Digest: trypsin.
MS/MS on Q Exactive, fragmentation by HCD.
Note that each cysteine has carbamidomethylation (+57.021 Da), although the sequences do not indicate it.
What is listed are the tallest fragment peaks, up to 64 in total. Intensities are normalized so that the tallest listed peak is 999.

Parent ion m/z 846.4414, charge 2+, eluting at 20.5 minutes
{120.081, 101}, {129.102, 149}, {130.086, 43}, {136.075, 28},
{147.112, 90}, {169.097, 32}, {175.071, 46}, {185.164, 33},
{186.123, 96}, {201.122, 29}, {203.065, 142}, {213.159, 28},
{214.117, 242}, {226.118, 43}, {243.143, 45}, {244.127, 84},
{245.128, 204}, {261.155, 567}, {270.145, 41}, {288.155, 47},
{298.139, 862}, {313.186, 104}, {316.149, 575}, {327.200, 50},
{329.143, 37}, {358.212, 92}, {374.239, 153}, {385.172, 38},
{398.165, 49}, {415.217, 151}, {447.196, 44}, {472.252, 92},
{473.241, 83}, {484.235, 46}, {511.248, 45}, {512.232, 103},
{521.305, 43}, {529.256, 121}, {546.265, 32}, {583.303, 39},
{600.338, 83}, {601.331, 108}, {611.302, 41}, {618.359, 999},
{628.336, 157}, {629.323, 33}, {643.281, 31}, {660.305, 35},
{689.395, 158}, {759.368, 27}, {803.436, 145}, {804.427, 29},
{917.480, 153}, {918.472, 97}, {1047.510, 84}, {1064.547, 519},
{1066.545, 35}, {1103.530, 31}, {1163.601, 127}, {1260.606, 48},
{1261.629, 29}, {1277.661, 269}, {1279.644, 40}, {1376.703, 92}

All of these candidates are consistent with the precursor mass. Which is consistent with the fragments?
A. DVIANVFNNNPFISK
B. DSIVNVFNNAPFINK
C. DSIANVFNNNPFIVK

The answer is B.

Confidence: confident
Matched peaks:
147.112: y1+
261.155: y2+
374.239: y3+
521.305: y4+
618.359: y5+
689.395: y6+
803.436: y7+
917.480: y8+
1064.547: y9+
1277.661: y11+
203.065: b2+
316.149: b3+
415.217: b4+
529.256: b5+
129.102: y1-H2O+
130.086: y1-NH3+
243.143: y2-H2O+
244.127: y2-NH3+
601.331: y5-NH3+
298.139: b3-H2O+
511.248: b5-H2O+
512.232: b5-NH3+
611.302: b6-NH3+
175.071: a2+
288.155: a3+
169.097: int. AP
185.164: int. IV-CO
186.123: int. VN-CO
201.122: int. SI
213.159: int. IV
214.117: int. VN
245.128: int. PF
313.186: int. VNV
327.200: int. IVN
358.212: int. PFI
447.196: int. FNNA
472.252: int. PFIN
120.081: Imm-F